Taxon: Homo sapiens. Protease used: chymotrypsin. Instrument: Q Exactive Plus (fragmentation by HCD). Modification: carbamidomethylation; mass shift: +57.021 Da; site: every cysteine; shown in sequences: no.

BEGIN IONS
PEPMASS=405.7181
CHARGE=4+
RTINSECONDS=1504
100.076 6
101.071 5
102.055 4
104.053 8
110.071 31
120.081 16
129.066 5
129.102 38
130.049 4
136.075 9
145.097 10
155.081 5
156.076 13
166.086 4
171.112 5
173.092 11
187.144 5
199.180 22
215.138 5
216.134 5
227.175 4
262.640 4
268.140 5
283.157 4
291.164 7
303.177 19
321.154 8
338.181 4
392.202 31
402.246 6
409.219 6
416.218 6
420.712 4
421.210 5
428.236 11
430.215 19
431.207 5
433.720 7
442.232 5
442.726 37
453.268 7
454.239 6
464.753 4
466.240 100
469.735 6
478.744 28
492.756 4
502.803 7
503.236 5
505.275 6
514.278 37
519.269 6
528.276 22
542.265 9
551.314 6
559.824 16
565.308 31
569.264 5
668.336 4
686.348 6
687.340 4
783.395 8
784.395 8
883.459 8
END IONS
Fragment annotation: 338.181 y2 +RY; 409.219 y3 +A; 466.240 y4 +G; 565.308 y5 +V; 283.157 y5^2; 173.092 b2 +AT; 430.215 b8^2; 478.744 b9^2 +P; 528.276 b10^2 +V; 321.154 y2-NH3; 155.081 b2-H2O; 421.210 b8-H2O^2; 469.735 b9-H2O^2; 519.269 b10-H2O^2; 145.097 a2; 454.239 int AREP; 102.055 immonium E; 136.075 immonium Y
Hits:
- ATSKDAREPVVGARY	0.99
Modified residues: none
Calculated monoisotopic mass: 1618.8427 Da
Intensity explained: 38%
Backbone bonds with an ion: 7 of 14
Protein's organism: Homo sapiens
Residues the ladder does not order: A1-T2, S3-E8, R14-Y15